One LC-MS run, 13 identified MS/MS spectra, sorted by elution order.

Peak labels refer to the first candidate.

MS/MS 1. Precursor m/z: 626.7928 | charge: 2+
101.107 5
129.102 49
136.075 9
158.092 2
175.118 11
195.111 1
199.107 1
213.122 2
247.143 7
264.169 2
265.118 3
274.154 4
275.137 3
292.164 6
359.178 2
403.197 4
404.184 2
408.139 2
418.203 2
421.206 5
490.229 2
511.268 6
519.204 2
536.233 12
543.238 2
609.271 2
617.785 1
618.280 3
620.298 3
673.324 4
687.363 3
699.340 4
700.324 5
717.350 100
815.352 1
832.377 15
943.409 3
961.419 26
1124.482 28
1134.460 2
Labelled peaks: y1 +R at 175.118 | y3 +NE at 418.203 | y5 +TT at 620.298 | y6 +P at 717.350 | y6^2 at 359.178 | y7 +D at 832.377 | y8 +E at 961.419 | y9 +Y at 1124.482 | b2 +KY at 292.164 | b3 +E at 421.206 | b4 +D at 536.233 | y1-NH3 at 158.092 | y6-H2O at 699.340 | y6-NH3 at 700.324 | y7-NH3 at 815.352 | y8-H2O at 943.409 | b2-H2O at 274.154 | b2-NH3 at 275.137 | b3-H2O at 403.197 | b3-NH3 at 404.184 | b4-NH3 at 519.204 | a1 at 101.107 | a2 at 264.169 | p-H2O^2 at 617.785 | p-NH3^2 at 618.280 | int PT at 199.107 | int YED at 408.139 | int PTTNE at 543.238 | imm. Y at 136.075
Potential peptides:
* KYEDPTTNER | 0.99

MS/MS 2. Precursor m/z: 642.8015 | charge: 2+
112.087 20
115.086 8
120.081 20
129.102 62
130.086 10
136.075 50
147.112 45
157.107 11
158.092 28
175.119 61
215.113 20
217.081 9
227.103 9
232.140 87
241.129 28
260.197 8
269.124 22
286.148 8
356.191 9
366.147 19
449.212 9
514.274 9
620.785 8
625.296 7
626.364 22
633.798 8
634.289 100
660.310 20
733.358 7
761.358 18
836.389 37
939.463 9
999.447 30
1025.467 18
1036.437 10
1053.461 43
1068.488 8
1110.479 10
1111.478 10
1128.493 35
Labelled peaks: y1 +R at 175.119 | y2 +G at 232.140 | y5 +TYE at 625.296 | y7 +PN at 836.389 | y8 +Y at 999.447 | y9 +E at 1128.493 | b2 +RE at 286.148 | b3 +Y at 449.212 | b5 +PN at 660.310 | b6 +T at 761.358 | b8 +YE at 1053.461 | b9 +G at 1110.479 | y1-H2O at 157.107 | y1-NH3 at 158.092 | y2-NH3 at 215.113 | y9-NH3 at 1111.478 | b2-NH3 at 269.124 | b8-NH3 at 1036.437 | a6 at 733.358 | a8 at 1025.467 | p-H2O^2 at 633.798 | p-NH3^2 at 634.289 | imm. R-NH3 at 112.087 | imm. Y at 136.075
Potential peptides:
* REYPNTYEGR | 0.99

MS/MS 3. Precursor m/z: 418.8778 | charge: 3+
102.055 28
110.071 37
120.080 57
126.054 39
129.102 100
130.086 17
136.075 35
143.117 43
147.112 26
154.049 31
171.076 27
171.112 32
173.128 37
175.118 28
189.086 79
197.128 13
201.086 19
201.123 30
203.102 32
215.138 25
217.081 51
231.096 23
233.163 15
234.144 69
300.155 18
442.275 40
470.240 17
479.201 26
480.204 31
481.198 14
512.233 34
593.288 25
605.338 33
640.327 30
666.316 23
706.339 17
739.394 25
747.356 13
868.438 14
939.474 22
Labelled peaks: y1 +K at 147.112 | y2 +S at 234.144 | y4 +YD at 512.233 | y5 +K at 640.327 | y6 +V at 739.394 | y7 +E at 868.438 | y8 +A at 939.474 | y8^2 at 470.240 | b2 +SE at 217.081 | y1-H2O at 129.102 | y1-NH3 at 130.086 | a2 at 189.086 | int EVA at 300.155 | imm. E at 102.055 | imm. Y at 136.075
Potential peptides:
* SEVAEVKYDSK | 0.99

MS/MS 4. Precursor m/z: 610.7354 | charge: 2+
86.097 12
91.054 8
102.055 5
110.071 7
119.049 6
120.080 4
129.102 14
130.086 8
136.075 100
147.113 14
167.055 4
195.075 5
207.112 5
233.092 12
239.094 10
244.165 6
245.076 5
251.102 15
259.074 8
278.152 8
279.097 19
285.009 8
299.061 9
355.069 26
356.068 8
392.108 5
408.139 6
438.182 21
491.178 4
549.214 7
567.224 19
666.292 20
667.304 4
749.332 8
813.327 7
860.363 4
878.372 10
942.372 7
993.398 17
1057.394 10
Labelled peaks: y1 +K at 147.113 | y2 +M at 278.152 | y3 +C[+57.0215] at 438.182 | y4 +E at 567.224 | y5 +V at 666.292 | y6 +M[+15.9949] at 813.327 | y7 +E at 942.372 | y8 +D at 1057.394 | b2 +YD at 279.097 | b3 +E at 408.139 | y1-H2O at 129.102 | y1-NH3 at 130.086 | y4-H2O at 549.214 | y6-CH4SO at 749.332 | y7-CH4SO at 878.372 | y8-CH4SO at 993.398 | b4-CH4SO at 491.178 | a2 at 251.102 | int DE at 245.076 | int DEM[+15.9949] at 392.108 | imm. E at 102.055 | imm. Y at 136.075
Potential peptides:
* YDEM[+15.9949]VEC[+57.0215]MK | 0.99

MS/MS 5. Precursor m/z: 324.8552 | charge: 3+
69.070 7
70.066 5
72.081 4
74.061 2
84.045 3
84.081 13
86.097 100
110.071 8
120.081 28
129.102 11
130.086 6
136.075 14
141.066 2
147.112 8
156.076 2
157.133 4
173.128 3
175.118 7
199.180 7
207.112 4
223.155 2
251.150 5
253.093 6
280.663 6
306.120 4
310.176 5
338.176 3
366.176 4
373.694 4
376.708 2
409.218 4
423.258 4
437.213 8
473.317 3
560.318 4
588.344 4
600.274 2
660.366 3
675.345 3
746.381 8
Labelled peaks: y1 +K at 147.112 | y1^2 at 74.061 | y2 +Y at 310.176 | y3 +L at 423.258 | y4 +H at 560.318 | y4^2 at 280.663 | y5 +D at 675.345 | y5^2 at 338.176 | y6 +A at 746.381 | y6^2 at 373.694 | y1-H2O at 129.102 | y1-NH3 at 130.086 | a2 at 199.180 | int HL-CO at 223.155 | int HL at 251.150 | int DH at 253.093 | int DHL at 366.176 | int IADH at 437.213 | imm. K-NH3 at 84.081 | imm. L/I at 86.097 | imm. H at 110.071 | imm. Y at 136.075
Potential peptides:
* IIADHLYK | 0.99

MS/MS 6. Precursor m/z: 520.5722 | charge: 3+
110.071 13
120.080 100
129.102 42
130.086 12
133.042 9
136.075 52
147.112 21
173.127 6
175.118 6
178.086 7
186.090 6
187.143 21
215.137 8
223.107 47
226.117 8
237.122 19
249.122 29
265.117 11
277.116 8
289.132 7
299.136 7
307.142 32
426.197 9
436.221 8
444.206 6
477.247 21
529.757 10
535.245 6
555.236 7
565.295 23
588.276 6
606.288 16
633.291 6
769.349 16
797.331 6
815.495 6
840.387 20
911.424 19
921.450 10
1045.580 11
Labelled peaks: y1 +K at 147.112 | y2 +C[+57.0215] at 307.142 | y4 +GL at 477.247 | y5 +E at 606.288 | y6 +Y at 769.349 | y7 +A at 840.387 | y8 +A at 911.424 | b2 +FE at 277.116 | y1-H2O at 129.102 | y1-NH3 at 130.086 | y2-H2O at 289.132 | y5-H2O at 588.276 | y11-H2O^2 at 633.291 | a2 at 249.122 | int EDKA at 444.206 | imm. F at 120.080 | imm. C(cam) at 133.042 | imm. Y at 136.075
Potential peptides:
* FEEDKAAYEGLC[+57.0215]K | 0.99

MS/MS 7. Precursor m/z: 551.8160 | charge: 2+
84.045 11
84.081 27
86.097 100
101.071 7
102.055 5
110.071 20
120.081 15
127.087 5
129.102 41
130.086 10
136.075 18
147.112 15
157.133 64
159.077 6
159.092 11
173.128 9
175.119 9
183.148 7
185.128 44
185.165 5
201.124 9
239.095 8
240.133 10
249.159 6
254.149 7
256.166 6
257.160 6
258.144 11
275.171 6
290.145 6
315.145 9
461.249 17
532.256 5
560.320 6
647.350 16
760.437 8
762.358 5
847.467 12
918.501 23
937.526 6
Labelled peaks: y1 +K at 147.112 | y2 +Q at 275.171 | y3 +W at 461.249 | y4 +V at 560.320 | y5 +S at 647.350 | y6 +L at 760.437 | y7 +S at 847.467 | y8 +A at 918.501 | b2 +AL at 185.128 | b3 +A at 256.166 | y1-H2O at 129.102 | y1-NH3 at 130.086 | y2-H2O at 257.160 | y2-NH3 at 258.144 | a2 at 157.133 | int AS at 159.077 | int SL-CO at 173.128 | int SL at 201.124 | int WQ at 315.145 | imm. Q-NH3 at 84.045 | imm. K-NH3 at 84.081 | imm. L/I at 86.097 | imm. Q at 101.071 | imm. W at 159.092
Potential peptides:
* ALASLSVWQK | 0.99

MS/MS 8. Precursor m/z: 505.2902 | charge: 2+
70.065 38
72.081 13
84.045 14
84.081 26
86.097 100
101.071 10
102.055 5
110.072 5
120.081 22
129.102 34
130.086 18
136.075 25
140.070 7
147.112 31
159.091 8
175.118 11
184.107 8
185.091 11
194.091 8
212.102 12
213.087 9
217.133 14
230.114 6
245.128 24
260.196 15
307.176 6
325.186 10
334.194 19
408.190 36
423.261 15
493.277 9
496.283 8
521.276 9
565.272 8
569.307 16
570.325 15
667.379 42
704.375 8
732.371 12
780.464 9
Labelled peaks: y1 +K at 147.112 | y2 +I at 260.196 | y3 +Y at 423.261 | y4 +F at 570.325 | y5 +P at 667.379 | y5^2 at 334.194 | y6 +L at 780.464 | b2 +QT at 230.114 | y1-H2O at 129.102 | y1-NH3 at 130.086 | b2-H2O at 212.102 | b2-NH3 at 213.087 | b3-H2O at 325.186 | b5-H2O at 569.307 | b6-H2O at 732.371 | a1 at 101.071 | p-H2O^2 at 496.283 | int PF-CO at 217.133 | int PF at 245.128 | int PFY at 408.190 | int LPFY at 521.276 | imm. P at 70.065 | imm. Q-NH3 at 84.045 | imm. K-NH3 at 84.081 | imm. L/I at 86.097 | imm. F at 120.081 | imm. Y at 136.075
Potential peptides:
* QTLPFYIK | 0.99

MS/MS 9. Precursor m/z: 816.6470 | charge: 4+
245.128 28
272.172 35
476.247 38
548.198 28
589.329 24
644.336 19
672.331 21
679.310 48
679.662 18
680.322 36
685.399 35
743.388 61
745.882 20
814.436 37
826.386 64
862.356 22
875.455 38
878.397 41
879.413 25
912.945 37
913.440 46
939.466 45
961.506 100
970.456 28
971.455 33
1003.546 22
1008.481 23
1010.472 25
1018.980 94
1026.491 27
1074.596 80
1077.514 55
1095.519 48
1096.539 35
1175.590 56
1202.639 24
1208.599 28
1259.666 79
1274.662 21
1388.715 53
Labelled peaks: y5 at 476.247 | y6 +L at 589.329 | y9 +GTQ at 875.455 | y10 +K at 1003.546 | y12 +GD at 1175.590 | y13 +V at 1274.662 | y14 +N at 1388.715 | y18^2 at 912.945 | y19^2 +D at 970.456 | y20^2 +P at 1018.980 | y20^3 at 679.662 | y29^3 at 1026.491 | b9-NH3 at 1010.472 | int PDGYD at 548.198 | y18^2 M+1 at 913.440
Potential peptides:
* DANIHEFISSLPDGYDTNVGDKGTQLSGGQK | 0.90

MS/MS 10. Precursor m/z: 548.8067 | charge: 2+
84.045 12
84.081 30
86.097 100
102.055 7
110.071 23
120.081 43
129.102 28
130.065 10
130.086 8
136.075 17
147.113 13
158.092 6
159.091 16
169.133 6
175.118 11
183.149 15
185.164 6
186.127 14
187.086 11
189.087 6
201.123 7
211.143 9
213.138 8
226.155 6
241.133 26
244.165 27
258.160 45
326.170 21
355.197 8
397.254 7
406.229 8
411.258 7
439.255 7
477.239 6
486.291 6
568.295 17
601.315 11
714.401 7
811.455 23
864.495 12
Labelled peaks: y1 +K at 147.113 | y2 +P at 244.165 | y4 +IE at 486.291 | y5 +D at 601.315 | y6 +L at 714.401 | y7 +P at 811.455 | y7^2 at 406.229 | y1-H2O at 129.102 | y1-NH3 at 130.086 | y2-H2O at 226.155 | y3-H2O at 355.197 | a2 at 258.160 | int PL-CO at 183.149 | int PL at 211.143 | int PLD at 326.170 | int PLDI at 439.255 | int PLDIE at 568.295 | imm. E-H2O at 84.045 | imm. K-NH3 at 84.081 | imm. L/I at 86.097 | imm. E at 102.055 | imm. W at 159.091
Potential peptides:
* WVPLDIEPK | 0.99

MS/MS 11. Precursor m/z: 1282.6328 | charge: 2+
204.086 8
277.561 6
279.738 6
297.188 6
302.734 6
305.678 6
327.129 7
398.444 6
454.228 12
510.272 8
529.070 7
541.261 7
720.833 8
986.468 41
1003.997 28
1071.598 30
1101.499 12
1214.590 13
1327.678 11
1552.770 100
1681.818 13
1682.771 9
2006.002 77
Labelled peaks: y7 at 986.468 | y8 +D at 1101.499 | y9 +L at 1214.590 | y10 +I at 1327.678 | y12 +PQ at 1552.770 | y13 +E at 1681.818 | y17 at 2006.002 | b3-H2O at 327.129 | b5-H2O at 541.261 | int PGGIE at 454.228
Potential peptides:
* QSELTPGGIEPQILDYQTQQYR | 0.90

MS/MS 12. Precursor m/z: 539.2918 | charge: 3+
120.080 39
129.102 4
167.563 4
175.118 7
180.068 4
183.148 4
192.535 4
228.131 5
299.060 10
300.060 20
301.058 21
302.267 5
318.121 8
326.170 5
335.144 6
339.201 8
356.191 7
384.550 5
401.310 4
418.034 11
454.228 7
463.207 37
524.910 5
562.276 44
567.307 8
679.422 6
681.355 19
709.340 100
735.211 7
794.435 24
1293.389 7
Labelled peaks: y1 +R at 175.118 | y2 +C[+57.0215] at 335.144 | y3 +Q at 463.207 | y4 +V at 562.276 | y5 +F at 709.340 | b3 +DPI at 326.170 | b4 +Q at 454.228 | b5 +L at 567.307 | b6 +N at 681.355 | b7 +L at 794.435 | y2-NH3 at 318.121 | int LN at 228.131 | int PIQ at 339.201 | int QLN at 356.191 | imm. F at 120.080
Potential peptides:
* DPIQLNLLFVQC[+57.0215]R | 0.99

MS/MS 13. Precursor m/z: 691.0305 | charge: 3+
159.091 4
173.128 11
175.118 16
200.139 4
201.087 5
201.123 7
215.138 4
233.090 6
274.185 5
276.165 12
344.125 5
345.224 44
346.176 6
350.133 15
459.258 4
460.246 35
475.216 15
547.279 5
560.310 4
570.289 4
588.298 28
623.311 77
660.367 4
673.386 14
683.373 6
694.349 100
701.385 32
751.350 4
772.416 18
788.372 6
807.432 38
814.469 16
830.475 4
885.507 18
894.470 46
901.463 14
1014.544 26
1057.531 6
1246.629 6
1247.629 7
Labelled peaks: y1 +R at 175.118 | y2 +V at 274.185 | y3 +A at 345.224 | y4 +D at 460.246 | y5 +Y at 623.311 | y6 +A at 694.349 | y7 +L at 807.432 | y8 +S at 894.470 | y9 +Y at 1057.531 | b4 at 459.258 | b5 +E at 588.298 | b6 +I at 701.385 | b7 +L at 814.469 | b8 +A at 885.507 | b9 +E at 1014.544 | b5-H2O at 570.289 | b6-H2O at 683.373 | b11-H2O at 1246.629 | a6 at 673.386 | int SL-CO at 173.128 | int AE at 201.087 | int SL at 201.123 | int PFT at 346.176 | int AYD at 350.133 | int PFTE at 475.216 | b11-H2O M+1 at 1247.629
Potential peptides:
* LPFTEILAEYSLAYDAVR | 0.99

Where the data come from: organism=Mytilus edulis. Sample details: material: digestive gland mitochondria; extract: phosphoprotein enrichment; treatment: hypoxia-reoxygenation (10 min anoxia, 15 min reoxygenation). Protease used: trypsin. The instrument in this experiment was Q Exactive.